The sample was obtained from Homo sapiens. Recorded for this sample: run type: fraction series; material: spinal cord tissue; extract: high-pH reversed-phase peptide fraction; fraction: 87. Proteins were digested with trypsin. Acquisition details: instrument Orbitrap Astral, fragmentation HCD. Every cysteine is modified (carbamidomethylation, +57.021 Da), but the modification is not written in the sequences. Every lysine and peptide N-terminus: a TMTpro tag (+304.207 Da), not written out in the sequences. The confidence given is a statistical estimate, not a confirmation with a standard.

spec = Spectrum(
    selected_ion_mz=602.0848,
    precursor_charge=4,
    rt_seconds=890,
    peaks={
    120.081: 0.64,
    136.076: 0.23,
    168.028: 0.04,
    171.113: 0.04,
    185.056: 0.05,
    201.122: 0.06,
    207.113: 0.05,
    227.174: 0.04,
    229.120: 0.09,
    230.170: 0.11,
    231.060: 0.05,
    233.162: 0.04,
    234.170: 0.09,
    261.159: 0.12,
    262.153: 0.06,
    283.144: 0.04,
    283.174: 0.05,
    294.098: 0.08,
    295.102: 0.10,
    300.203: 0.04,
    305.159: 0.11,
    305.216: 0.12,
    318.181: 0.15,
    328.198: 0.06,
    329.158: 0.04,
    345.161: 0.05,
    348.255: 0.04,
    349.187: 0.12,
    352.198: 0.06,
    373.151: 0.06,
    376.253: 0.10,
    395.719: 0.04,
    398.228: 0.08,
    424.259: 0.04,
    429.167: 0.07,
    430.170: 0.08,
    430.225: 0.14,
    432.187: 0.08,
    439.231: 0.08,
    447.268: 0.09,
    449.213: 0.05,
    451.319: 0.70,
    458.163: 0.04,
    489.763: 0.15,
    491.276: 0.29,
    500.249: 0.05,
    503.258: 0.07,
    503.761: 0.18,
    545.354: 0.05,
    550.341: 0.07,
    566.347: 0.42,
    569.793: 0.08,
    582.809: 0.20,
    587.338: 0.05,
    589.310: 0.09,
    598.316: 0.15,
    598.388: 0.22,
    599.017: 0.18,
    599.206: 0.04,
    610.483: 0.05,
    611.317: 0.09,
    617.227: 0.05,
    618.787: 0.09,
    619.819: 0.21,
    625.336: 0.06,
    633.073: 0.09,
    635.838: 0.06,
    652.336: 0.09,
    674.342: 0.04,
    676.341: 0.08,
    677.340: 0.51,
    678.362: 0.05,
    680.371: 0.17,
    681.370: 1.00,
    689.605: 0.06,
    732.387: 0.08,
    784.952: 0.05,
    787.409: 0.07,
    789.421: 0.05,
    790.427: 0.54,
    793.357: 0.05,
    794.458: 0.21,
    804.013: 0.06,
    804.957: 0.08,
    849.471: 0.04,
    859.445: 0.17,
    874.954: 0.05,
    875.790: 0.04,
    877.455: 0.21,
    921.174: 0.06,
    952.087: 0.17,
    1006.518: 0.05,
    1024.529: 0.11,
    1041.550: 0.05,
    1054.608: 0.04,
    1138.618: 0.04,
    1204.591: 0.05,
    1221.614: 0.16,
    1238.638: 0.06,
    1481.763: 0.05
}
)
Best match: ADEGISFR[Deamidated]GLFIIDDK
Estimated confidence: 90%
PTMs: citrullination on R8
Precursor error: -1.4 ppm
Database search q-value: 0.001
Protein match: Peroxiredoxin-1 (PRDX1, Q06830)
Protein positions: 121-136
Organism: Homo sapiens
Precursor neutral mass: 2404.310 Da
Residues the ladder does not order: E3-G4, R8-G9, F11-I12
Identified fragments:
451.319  y1
566.347  y2
681.370  y3
794.458  y4
1054.608  y6
376.253  b1
491.276  b2
677.340  b4
790.427  b5
877.455  b6
1024.529  b7
1238.638  b9
619.819  b9++
859.445  b6-H2O
1006.518  b7-H2O
1221.614  b9-NH3
1481.763  b11-NH3
348.255  a1
171.113  int(GI)
201.122  int(IS)
227.174  int(II)
229.120  int(ID)
231.060  int(DD)
233.162  int(LF-CO)
261.159  int(LF)
305.159  int(FR[Deamidated])
318.181  int(GLF)
328.198  int(R[Deamidated]GL)
449.213  int(SFR[Deamidated]G)
120.081  imm(F)
305.216  whole tag